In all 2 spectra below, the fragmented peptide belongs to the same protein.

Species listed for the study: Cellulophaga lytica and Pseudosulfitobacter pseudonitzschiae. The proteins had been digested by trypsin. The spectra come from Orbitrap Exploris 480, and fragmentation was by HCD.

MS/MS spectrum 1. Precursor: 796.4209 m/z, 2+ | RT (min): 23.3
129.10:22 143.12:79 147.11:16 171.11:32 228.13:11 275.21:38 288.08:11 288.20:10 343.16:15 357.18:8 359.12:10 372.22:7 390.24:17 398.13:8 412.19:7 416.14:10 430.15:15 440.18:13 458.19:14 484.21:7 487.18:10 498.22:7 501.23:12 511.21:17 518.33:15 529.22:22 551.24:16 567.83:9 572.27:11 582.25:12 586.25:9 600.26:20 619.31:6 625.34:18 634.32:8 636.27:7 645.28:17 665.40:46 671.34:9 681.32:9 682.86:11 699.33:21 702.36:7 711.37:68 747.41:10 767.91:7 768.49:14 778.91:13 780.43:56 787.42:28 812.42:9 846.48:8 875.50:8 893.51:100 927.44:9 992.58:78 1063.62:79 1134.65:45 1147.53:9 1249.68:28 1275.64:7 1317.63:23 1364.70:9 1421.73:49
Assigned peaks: 147.11 (y1 +K), 275.21 (y2 +K), 390.24 (y3 +D), 518.33 (y4 +K), 665.40 (y5 +F), 780.43 (y6 +D), 893.51 (y7 +I), 992.58 (y8 +V), 1063.62 (y9 +A), 1134.65 (y10 +A), 567.83 (y10++), 1249.68 (y11 +D), 625.34 (y11++), 1364.70 (y12 +D), 682.86 (y12++), 1421.73 (y13 +G), 711.37 (y13++), 767.91 (y14++ +I), 171.11 (b2 +GI), 228.13 (b3 +G), 343.16 (b4 +D), 458.19 (b5 +D), 529.22 (b6 +A), 600.26 (b7 +A), 699.33 (b8 +V), 812.42 (b9 +I), 927.44 (b10 +D), 1317.63 (b13 +FKD), 129.10 (y1-H2O), 372.22 (y3-H2O), 875.50 (y7-H2O), 702.36 (y13-H2O++), 440.18 (b5-H2O), 511.21 (b6-H2O), 582.25 (b7-H2O), 681.32 (b8-H2O), 143.12 (a2), 501.23 (a6), 572.27 (a7), 671.34 (a8), 288.08 (int GDD), 357.18 (int DAAV), 359.12 (int GDDA)
Ranked matches:
1) GIGDDAAVIDFKDKK (99%)

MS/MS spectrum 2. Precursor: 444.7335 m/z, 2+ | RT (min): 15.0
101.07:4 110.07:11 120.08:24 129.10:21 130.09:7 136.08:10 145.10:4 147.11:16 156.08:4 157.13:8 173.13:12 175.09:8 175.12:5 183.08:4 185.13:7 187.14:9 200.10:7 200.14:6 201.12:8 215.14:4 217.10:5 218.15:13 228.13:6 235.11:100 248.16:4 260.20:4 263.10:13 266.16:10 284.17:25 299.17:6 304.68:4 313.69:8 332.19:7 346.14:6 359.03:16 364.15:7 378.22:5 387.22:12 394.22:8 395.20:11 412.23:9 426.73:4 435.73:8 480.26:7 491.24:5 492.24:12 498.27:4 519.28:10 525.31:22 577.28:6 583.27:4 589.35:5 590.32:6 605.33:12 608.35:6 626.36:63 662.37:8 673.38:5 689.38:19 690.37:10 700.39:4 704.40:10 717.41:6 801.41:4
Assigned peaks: 147.11 (y1 +K), 284.17 (y2 +H), 412.23 (y3 +Q), 525.31 (y4 +L), 626.36 (y5 +T), 313.69 (y5++), 387.22 (y6++ +F), 263.10 (b2 +DF), 364.15 (b3 +T), 129.10 (y1-H2O), 130.09 (y1-NH3), 266.16 (y2-H2O), 394.22 (y3-H2O), 395.20 (y3-NH3), 608.35 (y5-H2O), 304.68 (y5-H2O++), 378.22 (y6-H2O++), 346.14 (b3-H2O), 235.11 (a2), 435.73 (precursor-H2O++), 187.14 (int TL-CO), 215.14 (int TL), 480.26 (int TLQH), 101.07 (Imm-Q), 110.07 (Imm-H), 120.08 (Imm-F)
Ranked matches:
1) DFTLQHK (99%)

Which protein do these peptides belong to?
Thiamine-monophosphate kinase (thiL, F0R9K3, Cellulophaga lytica).

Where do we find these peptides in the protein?
DFTLQHK (27-33), GIGDDAAVIDFKDKK (38-52).

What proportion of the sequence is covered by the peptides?
That is 22 of 350 residues, so 6%.